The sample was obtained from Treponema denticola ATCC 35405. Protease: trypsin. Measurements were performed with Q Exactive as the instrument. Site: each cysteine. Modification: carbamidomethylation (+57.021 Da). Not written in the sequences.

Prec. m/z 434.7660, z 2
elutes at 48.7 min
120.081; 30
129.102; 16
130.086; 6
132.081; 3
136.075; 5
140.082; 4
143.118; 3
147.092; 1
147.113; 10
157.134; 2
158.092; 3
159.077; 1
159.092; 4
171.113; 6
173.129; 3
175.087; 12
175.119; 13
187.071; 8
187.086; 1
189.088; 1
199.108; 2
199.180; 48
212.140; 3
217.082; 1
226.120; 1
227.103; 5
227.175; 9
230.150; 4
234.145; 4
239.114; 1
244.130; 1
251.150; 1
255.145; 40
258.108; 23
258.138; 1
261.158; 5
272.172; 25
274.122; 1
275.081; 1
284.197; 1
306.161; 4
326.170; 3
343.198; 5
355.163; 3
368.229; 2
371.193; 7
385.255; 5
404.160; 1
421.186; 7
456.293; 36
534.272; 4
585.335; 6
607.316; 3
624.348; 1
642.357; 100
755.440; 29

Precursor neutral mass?
With 1.00728 as the proton mass, (m/z − 1.00728) × 2 = 867.517 Da.

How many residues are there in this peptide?
Its length is 8 residues.

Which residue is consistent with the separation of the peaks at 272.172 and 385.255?
The gap is 113.083, which matches leucine or isoleucine (L/I), residue mass 113.084.

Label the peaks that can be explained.
y1 = 175.119, y2 = 272.172, y3 = 385.255, y4 = 456.293, y5 = 585.335, y6 = 642.357, y7 = 755.440, b2 = 227.175, b3 = 284.197, y1-NH3 = 158.092, y2-NH3 = 255.145, y3-NH3 = 368.229, y6-H2O = 624.348, a2 = 199.180, LG-CO internal = 143.118, GE-CO internal = 159.077, LG internal = 171.113, GE internal = 187.071, GEA internal = 258.108, LGEA internal = 371.193

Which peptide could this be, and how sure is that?
ILGEAIPR
Reliability: 99%

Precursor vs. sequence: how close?
Theoretical m/z 434.7662; mass error -0.4 ppm.

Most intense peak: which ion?
What appears at m/z 642.357 is y6, namely the last 6 residues (GEAIPR), charge 1+.

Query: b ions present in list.
b2 and b3.